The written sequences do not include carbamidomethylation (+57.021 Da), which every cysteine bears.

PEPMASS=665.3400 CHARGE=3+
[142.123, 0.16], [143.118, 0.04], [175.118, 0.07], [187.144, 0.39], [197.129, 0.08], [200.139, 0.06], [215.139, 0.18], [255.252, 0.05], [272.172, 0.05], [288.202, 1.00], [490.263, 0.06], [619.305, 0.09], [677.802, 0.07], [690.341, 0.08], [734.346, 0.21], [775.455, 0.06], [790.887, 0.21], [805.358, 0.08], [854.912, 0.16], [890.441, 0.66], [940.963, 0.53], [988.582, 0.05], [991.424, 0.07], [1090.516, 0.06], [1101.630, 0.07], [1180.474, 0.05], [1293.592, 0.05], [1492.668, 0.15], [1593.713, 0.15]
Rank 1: ITAQLLLLDADDAESDIR plus a sodium ion in place of a proton (+21.982 Da), site not determined (confidence 0.90)
Source protein: ATP-dependent Clp protease proteolytic subunit (clpP, A0A9R0UC01); Protein positions: 45-62; Species: Amycolatopsis mediterranei
Annotated peaks: y1+ at 175.118, a2+ at 187.144, b2-H2O+ at 197.129, b2+ at 215.139, y2+ at 288.202, y4+ at 490.263, y5+ at 619.305, y12++ at 677.802, y6+ at 690.341, y13++ at 734.346, y14++ at 790.887, y7+ at 805.358, y15++ at 854.912, y16++ at 890.441, y17++ at 940.963, y9+ at 991.424

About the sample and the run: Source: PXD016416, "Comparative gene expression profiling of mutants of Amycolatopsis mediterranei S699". The specimen is from Amycolatopsis mediterranei S699. The sample: material: cells. Digestion: trypsin. Data were collected on Q Exactive.